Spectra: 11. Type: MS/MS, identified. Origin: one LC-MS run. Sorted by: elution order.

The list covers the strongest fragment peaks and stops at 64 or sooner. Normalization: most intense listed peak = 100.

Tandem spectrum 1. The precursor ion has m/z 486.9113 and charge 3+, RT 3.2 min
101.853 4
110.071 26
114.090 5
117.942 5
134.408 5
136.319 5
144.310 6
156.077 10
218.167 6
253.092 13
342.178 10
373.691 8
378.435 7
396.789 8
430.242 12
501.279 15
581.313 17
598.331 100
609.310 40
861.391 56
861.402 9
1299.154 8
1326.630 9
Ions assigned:
* 110.071 = immonium H
* 253.092 = int HD
* 342.178 = y3-NH3
* 373.691 = b6++
* 430.242 = y4
* 501.279 = y5
* 581.313 = a5
* 598.331 = y6
* 609.310 = b5
* 861.391 = b7
Putative peptide: RHDSLHDPAAPSR (90%)
Monoisotopic mass: 1457.7124 Da
Observed mass: 1457.712 Da

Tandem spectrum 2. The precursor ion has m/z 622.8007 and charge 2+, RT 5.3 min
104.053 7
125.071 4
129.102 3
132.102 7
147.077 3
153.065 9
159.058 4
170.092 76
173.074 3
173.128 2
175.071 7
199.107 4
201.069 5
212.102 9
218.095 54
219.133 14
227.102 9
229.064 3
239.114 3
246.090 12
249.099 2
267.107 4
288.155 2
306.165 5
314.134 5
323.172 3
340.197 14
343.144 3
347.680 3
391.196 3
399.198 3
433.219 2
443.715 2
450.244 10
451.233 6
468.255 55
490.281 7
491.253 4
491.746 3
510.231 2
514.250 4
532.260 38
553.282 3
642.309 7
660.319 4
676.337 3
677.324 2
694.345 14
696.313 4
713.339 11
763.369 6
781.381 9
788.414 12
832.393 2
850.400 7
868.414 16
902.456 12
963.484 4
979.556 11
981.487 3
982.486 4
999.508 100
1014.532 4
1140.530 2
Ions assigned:
* 104.053 = immonium M
* 132.102 = y1
* 147.077 = int SS-CO
* 175.071 = int SS
* 199.107 = int PE-CO
* 212.102 = int PN
* 218.095 = a2
* 219.133 = y2
* 227.102 = int PE
* 229.064 = b2-NH3
* 246.090 = b2
* 288.155 = y3-H2O
* 306.165 = y3
* 314.134 = int PES
* 340.197 = int PNK
* 343.144 = b3
* 468.255 = int PNKQ
* 491.253 = y9-H2O++
* 491.746 = y9-NH3++
* 514.250 = y5-H2O
* 532.260 = y5
* 642.309 = y6-H2O
* 660.319 = y6
* 696.313 = b6-NH3
* 713.339 = b6
* 788.414 = y7
* 902.456 = y8
* 982.486 = y9-NH3
* 999.508 = y9
Putative peptide: NMPNKQPESSL (99%)
Monoisotopic mass: 1243.5867 Da
Observed mass: 1243.587 Da

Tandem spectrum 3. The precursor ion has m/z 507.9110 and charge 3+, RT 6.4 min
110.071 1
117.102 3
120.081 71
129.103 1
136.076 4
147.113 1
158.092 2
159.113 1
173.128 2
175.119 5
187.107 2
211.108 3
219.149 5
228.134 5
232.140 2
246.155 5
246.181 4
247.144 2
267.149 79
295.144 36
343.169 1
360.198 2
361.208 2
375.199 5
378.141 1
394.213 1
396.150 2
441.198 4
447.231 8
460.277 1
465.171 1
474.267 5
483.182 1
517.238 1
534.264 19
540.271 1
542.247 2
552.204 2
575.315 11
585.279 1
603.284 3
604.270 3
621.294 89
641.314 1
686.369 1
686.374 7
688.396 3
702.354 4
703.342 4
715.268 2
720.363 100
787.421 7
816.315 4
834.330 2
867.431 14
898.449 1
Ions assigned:
* 110.071 = immonium H
* 136.076 = immonium Y
* 158.092 = y1-NH3
* 175.119 = y1
* 246.155 = y2
* 375.199 = y3
* 378.141 = b3-H2O
* 396.150 = b3
* 465.171 = b4-H2O
* 474.267 = y4
* 483.182 = b4
* 552.204 = b5-H2O
* 575.315 = y5
* 688.396 = y6
* 715.268 = b6-H2O
* 816.315 = b7-H2O
* 834.330 = b7
Putative peptide: EEHSSYTLTVEAR (90%)
Monoisotopic mass: 1520.7107 Da
Observed mass: 1520.711 Da

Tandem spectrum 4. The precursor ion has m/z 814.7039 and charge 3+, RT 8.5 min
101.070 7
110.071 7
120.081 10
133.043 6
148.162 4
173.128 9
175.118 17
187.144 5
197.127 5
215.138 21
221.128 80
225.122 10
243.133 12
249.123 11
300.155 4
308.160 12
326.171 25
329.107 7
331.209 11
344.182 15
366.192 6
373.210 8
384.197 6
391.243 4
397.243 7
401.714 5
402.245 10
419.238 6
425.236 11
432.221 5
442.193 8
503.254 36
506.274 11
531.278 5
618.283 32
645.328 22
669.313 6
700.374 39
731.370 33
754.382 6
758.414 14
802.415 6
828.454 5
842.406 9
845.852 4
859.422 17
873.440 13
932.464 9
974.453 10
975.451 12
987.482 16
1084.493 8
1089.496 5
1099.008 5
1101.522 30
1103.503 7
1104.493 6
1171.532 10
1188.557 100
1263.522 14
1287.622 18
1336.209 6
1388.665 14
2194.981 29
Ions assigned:
* 101.070 = immonium Q
* 110.071 = immonium H
* 120.081 = immonium F
* 133.043 = immonium C(cam)
* 175.118 = y1
* 221.128 = a2
* 249.123 = b2
* 300.155 = int LDA
* 366.192 = y6++
* 419.238 = int PLAH
* 432.221 = y3
* 503.254 = y4
* 506.274 = int PLAHS
* 618.283 = y5
* 731.370 = y6
* 754.382 = b7
* 842.406 = y7-NH3
* 859.422 = y7
* 974.453 = y8
* 975.451 = y8 M+1
* 1103.503 = y9
* 1263.522 = y10
Putative peptide: TFPLAHSPQAEC[+57.0215]EDQLDAQER (99%)
Monoisotopic mass: 2441.0918 Da
Observed mass: 2441.090 Da

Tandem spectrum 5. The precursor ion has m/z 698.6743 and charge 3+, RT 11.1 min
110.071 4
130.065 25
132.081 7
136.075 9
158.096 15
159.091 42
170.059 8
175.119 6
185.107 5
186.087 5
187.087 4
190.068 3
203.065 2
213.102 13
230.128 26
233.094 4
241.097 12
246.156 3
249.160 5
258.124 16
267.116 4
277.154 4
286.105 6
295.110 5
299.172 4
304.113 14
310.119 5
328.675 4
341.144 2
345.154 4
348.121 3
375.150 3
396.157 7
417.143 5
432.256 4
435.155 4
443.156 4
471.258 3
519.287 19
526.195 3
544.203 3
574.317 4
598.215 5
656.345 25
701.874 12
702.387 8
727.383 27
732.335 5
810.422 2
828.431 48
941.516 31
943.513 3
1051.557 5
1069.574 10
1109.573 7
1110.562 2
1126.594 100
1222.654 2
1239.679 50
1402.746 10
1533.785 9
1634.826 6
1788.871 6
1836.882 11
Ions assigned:
* 110.071 = immonium H
* 136.075 = immonium Y
* 159.091 = immonium W
* 175.119 = y1
* 186.087 = int GQ
* 203.065 = int SD
* 230.128 = a2
* 233.094 = int TM
* 246.156 = y2
* 249.160 = int YL-CO
* 258.124 = b2
* 267.116 = int MY-CO
* 277.154 = int YL
* 286.105 = int SDT-H2O
* 295.110 = int MY
* 299.172 = int LGQ
* 304.113 = int SDT
* 328.675 = y6++
* 345.154 = b3
* 348.121 = int DTM
* 375.150 = int ASDT
* 396.157 = int TMY
* 432.256 = y4
* 435.155 = int SDTM
* 471.258 = y9++
* 519.287 = y5
* 656.345 = y6
* 701.874 = y13++
* 727.383 = y7
* 810.422 = y8-H2O
* 828.431 = y8
* 941.516 = y9
* 1051.557 = y10-H2O
* 1069.574 = y10
* 1109.573 = y11-NH3
* 1126.594 = y11
* 1222.654 = y12-NH3
* 1239.679 = y12
* 1402.746 = y13
* 1533.785 = y14
* 1634.826 = y15
* 1836.882 = y17
Putative peptide: WASDTMYLGQLTAHSSVAR (99%)
Monoisotopic mass: 2093.0000 Da
Observed mass: 2093.001 Da

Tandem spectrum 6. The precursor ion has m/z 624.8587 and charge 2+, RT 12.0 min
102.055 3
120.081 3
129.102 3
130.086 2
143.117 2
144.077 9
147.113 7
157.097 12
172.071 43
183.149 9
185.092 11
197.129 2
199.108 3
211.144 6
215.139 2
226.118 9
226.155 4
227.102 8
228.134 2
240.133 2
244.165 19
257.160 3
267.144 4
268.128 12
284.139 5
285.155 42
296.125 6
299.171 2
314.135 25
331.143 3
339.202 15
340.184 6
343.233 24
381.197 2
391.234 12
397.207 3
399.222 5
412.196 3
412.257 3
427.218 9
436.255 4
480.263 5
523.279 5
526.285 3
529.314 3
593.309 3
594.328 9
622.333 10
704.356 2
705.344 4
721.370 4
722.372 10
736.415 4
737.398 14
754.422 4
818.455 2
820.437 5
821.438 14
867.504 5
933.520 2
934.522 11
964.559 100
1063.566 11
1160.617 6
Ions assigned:
* 129.102 = y1-H2O
* 130.086 = y1-NH3
* 144.077 = a2
* 147.113 = y1
* 172.071 = b2
* 183.149 = int IP-CO
* 197.129 = int PV
* 211.144 = int IP
* 226.118 = int QP
* 257.160 = a3
* 267.144 = b3-H2O
* 268.128 = b3-NH3
* 284.139 = int PW
* 285.155 = b3
* 339.202 = int PIQ
* 343.233 = y3
* 412.196 = int QPW
* 436.255 = int PIQP
* 480.263 = int PWPV
* 529.314 = y4
* 622.333 = int PIQPW
* 737.398 = y6-NH3
* 754.422 = y6
* 867.504 = y7
* 964.559 = y8
Putative peptide: NGIPIQPWPVK (95%)
Monoisotopic mass: 1247.7026 Da
Observed mass: 1247.703 Da

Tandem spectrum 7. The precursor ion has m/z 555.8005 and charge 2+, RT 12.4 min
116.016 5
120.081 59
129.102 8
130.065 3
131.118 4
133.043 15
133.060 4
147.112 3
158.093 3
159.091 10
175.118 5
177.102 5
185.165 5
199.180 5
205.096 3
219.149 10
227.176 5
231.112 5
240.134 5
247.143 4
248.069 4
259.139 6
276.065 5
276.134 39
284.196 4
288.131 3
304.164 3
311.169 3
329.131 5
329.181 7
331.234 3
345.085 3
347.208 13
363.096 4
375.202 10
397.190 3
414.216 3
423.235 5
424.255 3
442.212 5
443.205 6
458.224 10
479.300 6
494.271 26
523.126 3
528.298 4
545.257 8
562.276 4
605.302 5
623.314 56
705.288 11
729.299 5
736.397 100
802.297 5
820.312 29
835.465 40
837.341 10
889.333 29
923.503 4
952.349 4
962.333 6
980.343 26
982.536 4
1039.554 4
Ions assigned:
* 120.081 = immonium F
* 158.093 = y1-NH3
* 175.118 = y1
* 177.102 = int GF-CO
* 205.096 = int GF
* 219.149 = int FV-CO
* 247.143 = int FV
* 259.139 = y2-NH3
* 276.134 = b3
* 304.164 = int GFV
* 347.208 = a4
* 375.202 = b4
* 423.235 = y3
* 494.271 = y4
* 605.302 = y5-H2O
* 623.314 = y5
* 736.397 = y6
* 835.465 = y7
* 982.536 = y8
* 1039.554 = y9
Putative peptide: AGFVIEAFTR (99%)
Monoisotopic mass: 1109.5869 Da
Observed mass: 1109.586 Da

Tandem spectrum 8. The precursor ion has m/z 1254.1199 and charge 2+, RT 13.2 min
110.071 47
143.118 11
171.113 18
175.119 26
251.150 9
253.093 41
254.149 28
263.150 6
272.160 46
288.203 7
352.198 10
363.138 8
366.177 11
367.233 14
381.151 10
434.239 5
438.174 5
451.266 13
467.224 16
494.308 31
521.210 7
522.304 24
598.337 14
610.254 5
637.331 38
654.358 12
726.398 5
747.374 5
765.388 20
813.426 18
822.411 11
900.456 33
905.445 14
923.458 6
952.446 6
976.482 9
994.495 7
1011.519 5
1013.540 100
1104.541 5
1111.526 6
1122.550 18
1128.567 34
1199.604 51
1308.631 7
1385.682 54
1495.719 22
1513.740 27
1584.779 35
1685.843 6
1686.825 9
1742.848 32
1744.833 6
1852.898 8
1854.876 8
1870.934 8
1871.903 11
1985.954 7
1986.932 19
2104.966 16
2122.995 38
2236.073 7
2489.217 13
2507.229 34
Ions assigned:
* 110.071 = immonium H
* 143.118 = a2
* 171.113 = b2
* 175.119 = y1
* 251.150 = int LH
* 253.093 = int HD
* 254.149 = b3-H2O
* 272.160 = b3
* 288.203 = y2
* 352.198 = int TLH
* 366.177 = int LHD
* 367.233 = b4-H2O
* 381.151 = int HDQ
* 434.239 = y3-NH3
* 438.174 = int HDQG
* 451.266 = y3
* 467.224 = int TLHD
* 494.308 = a5
* 522.304 = b5
* 598.337 = y4
* 637.331 = b6
* 726.398 = y5
* 747.374 = b7-H2O
* 765.388 = b7
* 813.426 = y6
* 822.411 = b8
* 900.456 = y7
* 905.445 = b9-H2O
* 923.458 = b9
* 976.482 = b10-H2O
* 994.495 = b10
* 1013.540 = y8
* 1104.541 = b11-H2O
* 1122.550 = b11
* 1128.567 = y9
* 1199.604 = y10
* 1308.631 = b12
* 1385.682 = y11
* 1495.719 = y12-H2O
* 1513.740 = y12
* 1584.779 = y13
* 1742.848 = y15
* 1852.898 = y16-H2O
* 2104.966 = y18-H2O
* 2122.995 = y18
* 2236.073 = y19
* 2507.229 = precursor
Putative peptide: AVTLHDQGTAQWADLSSQFYLR (99%)
Monoisotopic mass: 2506.2241 Da
Observed mass: 2506.225 Da

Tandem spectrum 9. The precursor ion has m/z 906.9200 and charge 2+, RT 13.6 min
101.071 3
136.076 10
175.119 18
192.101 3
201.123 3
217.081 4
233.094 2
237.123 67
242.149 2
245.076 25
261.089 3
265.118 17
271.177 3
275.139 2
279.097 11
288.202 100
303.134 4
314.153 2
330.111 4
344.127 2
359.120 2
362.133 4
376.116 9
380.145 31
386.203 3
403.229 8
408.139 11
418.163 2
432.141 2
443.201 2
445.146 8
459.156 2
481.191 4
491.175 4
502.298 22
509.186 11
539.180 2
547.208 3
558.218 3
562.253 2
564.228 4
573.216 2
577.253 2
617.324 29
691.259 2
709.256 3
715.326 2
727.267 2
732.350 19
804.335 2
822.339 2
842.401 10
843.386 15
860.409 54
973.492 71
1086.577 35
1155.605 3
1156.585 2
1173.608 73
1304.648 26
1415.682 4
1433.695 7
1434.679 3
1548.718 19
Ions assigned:
* 101.071 = immonium Q
* 136.076 = immonium Y
* 175.119 = y1
* 201.123 = int SL
* 217.081 = int DE-CO
* 233.094 = int EM-CO
* 237.123 = a2
* 242.149 = int IQ
* 245.076 = int DE
* 261.089 = int EM
* 265.118 = b2
* 271.177 = y2-NH3
* 279.097 = int YD
* 288.202 = y2
* 359.120 = int QDD
* 362.133 = b3-H2O
* 376.116 = int DEM
* 380.145 = b3
* 386.203 = y3-NH3
* 403.229 = y3
* 408.139 = int YDE
* 481.191 = a4
* 491.175 = b4-H2O
* 502.298 = y4
* 509.186 = b4
* 539.180 = int YDEM
* 617.324 = y5
* 715.326 = y6-NH3
* 732.350 = y6
* 822.339 = b7-H2O
* 842.401 = y7-H2O
* 843.386 = y7-NH3
* 860.409 = y7
* 973.492 = y8
* 1086.577 = y9
* 1155.605 = y10-H2O
* 1156.585 = y10-NH3
* 1173.608 = y10
* 1304.648 = y11
* 1415.682 = y12-H2O
* 1433.695 = y12
* 1548.718 = y13
Putative peptide: TYDEMSLIQDDVDLR (99%)
Monoisotopic mass: 1811.8247 Da
Observed mass: 1811.825 Da

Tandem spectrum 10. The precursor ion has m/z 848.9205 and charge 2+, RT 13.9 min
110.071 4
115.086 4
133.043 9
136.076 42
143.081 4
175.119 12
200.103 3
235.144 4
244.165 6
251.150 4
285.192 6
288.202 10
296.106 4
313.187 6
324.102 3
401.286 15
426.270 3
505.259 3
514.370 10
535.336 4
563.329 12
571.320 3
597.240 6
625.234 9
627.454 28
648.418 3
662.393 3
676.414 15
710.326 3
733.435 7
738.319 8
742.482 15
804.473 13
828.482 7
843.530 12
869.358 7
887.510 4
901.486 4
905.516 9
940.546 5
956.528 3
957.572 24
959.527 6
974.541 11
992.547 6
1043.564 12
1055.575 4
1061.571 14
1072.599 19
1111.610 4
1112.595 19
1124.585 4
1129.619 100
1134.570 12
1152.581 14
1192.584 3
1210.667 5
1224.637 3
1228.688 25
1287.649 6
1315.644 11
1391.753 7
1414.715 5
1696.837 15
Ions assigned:
* 110.071 = immonium H
* 244.165 = y2
* 313.187 = y3-H2O
* 505.259 = y5
* 597.240 = a5
* 625.234 = b5
* 710.326 = a6
* 738.319 = b6
* 828.482 = y8
* 869.358 = b7
* 959.527 = y9
* 1055.575 = y10-NH3
* 1072.599 = y10
* 1192.584 = b10
* 1696.837 = precursor
Putative peptide: [-17.0265]-QFNDHLMPLISSSPK (90%)
Monoisotopic mass: 1695.8290 Da
Observed mass: 1695.826 Da

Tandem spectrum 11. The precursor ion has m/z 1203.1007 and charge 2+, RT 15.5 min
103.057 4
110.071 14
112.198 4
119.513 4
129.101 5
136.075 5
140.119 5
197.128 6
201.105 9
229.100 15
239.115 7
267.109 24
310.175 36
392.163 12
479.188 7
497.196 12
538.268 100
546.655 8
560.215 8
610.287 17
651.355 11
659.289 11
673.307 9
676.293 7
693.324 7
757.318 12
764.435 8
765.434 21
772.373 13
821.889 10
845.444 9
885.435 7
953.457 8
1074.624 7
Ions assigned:
* 110.071 = immonium H
* 129.101 = y1-H2O
* 136.075 = immonium Y
* 197.128 = int PV
* 201.105 = int PM-CO
* 229.100 = int PM
* 239.115 = a2
* 267.109 = b2
* 310.175 = y2
* 392.163 = int PMY
* 479.188 = b4-H2O
* 497.196 = b4
* 538.268 = y4
* 610.287 = b5
* 651.355 = y5
* 693.324 = b6-CH4SO
* 757.318 = b6
* 764.435 = y6
* 953.457 = b8
Putative peptide: HETEIM[+15.9949]PVFQGLNELIPMYK (90%)
Monoisotopic mass: 2404.1807 Da
Observed mass: 2404.187 Da

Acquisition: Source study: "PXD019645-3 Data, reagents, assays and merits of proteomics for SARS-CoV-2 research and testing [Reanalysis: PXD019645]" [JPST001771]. Sample details: material: cells. Digest: trypsin. The mass spectrometer used for acquisition was Orbitrap Fusion Lumos.